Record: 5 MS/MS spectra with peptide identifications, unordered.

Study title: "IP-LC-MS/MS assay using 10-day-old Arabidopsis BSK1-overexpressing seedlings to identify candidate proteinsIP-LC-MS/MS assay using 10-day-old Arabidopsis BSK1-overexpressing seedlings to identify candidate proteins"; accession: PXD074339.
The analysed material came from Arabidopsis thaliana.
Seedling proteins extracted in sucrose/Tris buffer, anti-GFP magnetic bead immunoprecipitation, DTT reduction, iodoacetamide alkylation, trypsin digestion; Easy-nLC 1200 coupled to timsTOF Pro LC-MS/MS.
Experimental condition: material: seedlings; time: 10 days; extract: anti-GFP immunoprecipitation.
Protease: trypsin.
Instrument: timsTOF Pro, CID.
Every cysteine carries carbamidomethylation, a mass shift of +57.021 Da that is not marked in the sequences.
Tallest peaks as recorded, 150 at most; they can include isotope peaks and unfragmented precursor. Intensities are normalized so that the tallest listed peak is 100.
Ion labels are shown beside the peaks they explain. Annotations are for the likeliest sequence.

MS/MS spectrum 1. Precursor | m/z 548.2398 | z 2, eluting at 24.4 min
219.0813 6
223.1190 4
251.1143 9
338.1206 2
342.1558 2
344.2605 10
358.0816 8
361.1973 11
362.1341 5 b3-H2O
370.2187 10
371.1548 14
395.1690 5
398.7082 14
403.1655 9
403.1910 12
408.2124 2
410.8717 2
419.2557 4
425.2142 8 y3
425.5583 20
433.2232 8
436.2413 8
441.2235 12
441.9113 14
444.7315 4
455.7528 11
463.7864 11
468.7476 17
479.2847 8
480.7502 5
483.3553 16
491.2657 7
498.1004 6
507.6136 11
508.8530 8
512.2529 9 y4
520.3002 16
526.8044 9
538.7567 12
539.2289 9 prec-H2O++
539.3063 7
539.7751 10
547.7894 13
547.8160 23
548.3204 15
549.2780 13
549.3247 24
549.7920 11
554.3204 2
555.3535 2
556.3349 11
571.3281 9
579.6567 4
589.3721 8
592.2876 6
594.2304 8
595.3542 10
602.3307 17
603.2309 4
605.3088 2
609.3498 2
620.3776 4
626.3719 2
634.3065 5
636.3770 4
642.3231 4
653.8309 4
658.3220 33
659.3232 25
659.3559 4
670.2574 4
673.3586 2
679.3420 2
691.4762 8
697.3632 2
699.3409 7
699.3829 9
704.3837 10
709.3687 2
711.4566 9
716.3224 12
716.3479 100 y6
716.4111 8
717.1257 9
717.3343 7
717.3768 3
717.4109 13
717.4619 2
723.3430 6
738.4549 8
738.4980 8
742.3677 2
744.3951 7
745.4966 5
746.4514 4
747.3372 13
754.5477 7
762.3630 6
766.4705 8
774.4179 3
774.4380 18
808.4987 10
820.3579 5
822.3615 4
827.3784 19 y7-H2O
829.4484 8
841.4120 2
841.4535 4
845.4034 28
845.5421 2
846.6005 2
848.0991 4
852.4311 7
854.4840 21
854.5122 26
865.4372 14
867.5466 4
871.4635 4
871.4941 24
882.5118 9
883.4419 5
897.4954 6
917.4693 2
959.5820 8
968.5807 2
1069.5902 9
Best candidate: SYEGFSYSR
Confidence: fairly confident, 90%
Formula: C49H66N12O17
Precursor error: -1.7 ppm
Backbone bonds with an ion: 3 of 8

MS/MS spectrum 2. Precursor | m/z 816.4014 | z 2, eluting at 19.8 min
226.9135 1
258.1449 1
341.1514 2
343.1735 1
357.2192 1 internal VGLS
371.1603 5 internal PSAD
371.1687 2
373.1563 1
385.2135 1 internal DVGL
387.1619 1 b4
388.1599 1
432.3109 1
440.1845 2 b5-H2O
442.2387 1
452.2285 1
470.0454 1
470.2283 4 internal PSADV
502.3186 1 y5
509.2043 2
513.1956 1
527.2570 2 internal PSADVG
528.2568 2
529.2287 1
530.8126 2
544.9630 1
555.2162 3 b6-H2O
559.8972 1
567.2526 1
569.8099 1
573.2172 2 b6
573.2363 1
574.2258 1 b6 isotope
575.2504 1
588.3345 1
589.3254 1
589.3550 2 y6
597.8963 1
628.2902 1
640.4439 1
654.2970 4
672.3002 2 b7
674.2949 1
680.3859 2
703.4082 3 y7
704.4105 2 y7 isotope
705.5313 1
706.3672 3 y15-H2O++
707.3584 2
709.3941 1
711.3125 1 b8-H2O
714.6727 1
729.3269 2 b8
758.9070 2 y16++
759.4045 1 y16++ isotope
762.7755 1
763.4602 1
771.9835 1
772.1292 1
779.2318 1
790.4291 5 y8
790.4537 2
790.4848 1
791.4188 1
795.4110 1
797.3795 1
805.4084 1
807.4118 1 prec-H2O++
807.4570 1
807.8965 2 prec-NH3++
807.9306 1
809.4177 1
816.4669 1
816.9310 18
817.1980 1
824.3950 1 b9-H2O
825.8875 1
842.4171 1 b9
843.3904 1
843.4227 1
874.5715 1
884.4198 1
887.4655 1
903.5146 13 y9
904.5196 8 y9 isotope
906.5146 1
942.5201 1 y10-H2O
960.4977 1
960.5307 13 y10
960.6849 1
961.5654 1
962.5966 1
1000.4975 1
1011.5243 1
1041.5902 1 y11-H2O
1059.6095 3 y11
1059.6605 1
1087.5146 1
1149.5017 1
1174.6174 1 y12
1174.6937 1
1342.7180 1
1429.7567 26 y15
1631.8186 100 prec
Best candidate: DSPSADVGLSNSAAGKR
Confidence: fairly confident, 90%
Formula: C65H110N22O27
Precursor error: -1.7 ppm
Backbone bonds with an ion: 11 of 16

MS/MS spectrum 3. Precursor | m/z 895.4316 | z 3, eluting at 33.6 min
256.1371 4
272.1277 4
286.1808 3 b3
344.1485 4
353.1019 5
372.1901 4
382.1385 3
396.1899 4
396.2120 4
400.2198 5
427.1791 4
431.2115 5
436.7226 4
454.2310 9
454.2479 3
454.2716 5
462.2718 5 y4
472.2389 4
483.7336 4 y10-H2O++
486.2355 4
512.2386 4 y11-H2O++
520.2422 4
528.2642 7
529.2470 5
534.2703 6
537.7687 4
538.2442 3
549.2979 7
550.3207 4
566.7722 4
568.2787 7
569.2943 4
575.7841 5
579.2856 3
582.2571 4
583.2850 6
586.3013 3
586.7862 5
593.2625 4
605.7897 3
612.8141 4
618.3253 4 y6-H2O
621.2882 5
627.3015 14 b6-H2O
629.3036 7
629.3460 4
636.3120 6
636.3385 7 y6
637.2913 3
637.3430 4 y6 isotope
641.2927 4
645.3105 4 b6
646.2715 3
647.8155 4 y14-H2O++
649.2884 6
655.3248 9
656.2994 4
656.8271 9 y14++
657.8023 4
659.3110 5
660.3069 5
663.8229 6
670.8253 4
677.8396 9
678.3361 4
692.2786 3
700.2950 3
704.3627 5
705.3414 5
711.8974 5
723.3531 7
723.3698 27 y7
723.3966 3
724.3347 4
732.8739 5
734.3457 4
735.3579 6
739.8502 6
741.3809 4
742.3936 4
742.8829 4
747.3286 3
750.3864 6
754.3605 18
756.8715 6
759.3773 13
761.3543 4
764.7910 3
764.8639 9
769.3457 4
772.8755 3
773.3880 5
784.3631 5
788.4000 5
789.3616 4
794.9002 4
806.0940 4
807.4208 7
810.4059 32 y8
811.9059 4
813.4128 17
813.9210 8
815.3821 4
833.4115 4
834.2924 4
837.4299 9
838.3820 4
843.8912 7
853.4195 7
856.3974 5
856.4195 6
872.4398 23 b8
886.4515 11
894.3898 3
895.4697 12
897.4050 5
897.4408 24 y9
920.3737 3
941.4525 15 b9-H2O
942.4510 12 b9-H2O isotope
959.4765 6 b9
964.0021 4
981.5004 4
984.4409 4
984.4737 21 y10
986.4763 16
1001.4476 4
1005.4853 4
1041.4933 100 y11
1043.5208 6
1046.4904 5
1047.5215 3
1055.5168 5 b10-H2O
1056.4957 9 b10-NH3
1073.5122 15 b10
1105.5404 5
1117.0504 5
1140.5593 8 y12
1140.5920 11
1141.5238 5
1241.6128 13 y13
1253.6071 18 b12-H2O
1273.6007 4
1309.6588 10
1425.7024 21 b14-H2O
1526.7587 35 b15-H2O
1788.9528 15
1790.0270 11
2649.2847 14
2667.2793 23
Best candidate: ITAMNNNISNPTTATVGSSSSSSISSR
Confidence: confident, 99%
Formula: C106H182N34O45S
Precursor error: +0.4 ppm
Backbone bonds with an ion: 15 of 26

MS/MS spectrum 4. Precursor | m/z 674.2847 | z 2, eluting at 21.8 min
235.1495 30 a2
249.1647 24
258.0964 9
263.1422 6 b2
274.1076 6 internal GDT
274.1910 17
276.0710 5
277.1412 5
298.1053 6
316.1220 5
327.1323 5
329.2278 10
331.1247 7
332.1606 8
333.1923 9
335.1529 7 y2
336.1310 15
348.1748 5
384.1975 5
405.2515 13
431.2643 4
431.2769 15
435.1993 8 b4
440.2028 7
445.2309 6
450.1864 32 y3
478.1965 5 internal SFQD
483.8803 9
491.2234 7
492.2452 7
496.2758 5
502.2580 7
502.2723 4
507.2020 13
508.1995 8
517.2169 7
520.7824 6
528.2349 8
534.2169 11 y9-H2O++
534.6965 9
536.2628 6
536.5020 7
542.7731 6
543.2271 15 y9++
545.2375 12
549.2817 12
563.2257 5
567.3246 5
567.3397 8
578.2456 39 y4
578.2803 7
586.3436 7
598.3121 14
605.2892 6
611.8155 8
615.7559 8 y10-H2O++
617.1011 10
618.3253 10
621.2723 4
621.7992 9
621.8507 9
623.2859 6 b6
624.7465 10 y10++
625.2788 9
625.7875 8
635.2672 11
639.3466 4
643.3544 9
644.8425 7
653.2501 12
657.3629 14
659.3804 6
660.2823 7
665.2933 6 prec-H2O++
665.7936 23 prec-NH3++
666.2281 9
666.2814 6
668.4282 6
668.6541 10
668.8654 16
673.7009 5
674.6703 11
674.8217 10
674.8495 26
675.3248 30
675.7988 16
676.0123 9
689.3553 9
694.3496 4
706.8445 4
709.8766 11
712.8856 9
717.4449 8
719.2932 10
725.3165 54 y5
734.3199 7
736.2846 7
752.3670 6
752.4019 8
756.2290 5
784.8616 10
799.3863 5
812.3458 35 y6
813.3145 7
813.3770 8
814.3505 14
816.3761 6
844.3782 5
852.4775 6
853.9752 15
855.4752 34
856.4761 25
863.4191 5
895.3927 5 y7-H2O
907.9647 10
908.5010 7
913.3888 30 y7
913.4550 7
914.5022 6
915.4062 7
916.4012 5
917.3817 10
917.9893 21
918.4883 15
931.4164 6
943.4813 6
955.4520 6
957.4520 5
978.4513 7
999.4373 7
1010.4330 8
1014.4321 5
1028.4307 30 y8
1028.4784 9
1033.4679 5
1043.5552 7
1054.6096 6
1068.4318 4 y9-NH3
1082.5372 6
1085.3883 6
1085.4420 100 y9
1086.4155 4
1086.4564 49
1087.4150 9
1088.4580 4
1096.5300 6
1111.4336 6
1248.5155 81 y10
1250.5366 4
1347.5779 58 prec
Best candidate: VYGDTSFQDCR
Confidence: confident, 99%
Formula: C56H82N16O21S
Precursor error: -0.9 ppm
Backbone bonds with an ion: 9 of 10

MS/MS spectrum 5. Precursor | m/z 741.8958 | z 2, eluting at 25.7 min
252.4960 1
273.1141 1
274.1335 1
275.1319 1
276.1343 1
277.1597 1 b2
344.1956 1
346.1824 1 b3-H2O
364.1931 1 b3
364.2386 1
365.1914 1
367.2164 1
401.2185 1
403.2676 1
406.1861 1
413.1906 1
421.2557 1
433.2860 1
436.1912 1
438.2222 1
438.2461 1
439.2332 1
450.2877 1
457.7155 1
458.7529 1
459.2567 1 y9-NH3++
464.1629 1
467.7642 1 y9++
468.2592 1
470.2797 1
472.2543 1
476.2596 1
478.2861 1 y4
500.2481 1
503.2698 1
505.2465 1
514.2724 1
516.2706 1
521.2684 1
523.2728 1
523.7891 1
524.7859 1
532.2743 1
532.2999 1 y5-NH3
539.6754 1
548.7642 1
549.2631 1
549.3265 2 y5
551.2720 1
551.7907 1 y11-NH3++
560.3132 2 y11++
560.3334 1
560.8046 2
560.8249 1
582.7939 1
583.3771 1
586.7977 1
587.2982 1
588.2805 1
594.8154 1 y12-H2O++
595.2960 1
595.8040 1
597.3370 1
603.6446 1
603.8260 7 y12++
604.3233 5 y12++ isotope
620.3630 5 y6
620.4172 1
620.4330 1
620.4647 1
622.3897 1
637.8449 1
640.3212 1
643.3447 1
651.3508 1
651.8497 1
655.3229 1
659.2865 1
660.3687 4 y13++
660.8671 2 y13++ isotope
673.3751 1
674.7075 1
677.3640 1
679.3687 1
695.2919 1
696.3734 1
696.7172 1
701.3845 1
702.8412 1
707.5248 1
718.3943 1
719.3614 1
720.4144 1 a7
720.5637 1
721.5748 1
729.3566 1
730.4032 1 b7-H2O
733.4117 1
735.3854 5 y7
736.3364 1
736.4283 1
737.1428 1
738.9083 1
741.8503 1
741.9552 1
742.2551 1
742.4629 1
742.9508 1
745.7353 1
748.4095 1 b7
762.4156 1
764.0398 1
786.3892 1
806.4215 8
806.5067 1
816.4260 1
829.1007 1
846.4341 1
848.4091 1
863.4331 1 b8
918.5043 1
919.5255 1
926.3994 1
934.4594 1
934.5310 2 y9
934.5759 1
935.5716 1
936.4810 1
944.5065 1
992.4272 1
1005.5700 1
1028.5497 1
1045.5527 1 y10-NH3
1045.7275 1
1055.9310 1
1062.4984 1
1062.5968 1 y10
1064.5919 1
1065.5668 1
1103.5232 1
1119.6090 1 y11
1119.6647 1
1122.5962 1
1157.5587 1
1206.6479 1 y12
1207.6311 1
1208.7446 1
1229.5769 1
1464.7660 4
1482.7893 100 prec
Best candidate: YLSGQKADAAGFVR
Confidence: fairly confident, 90%
Formula: C66H103N19O20
Precursor error: +9.7 ppm
Backbone bonds with an ion: 9 of 13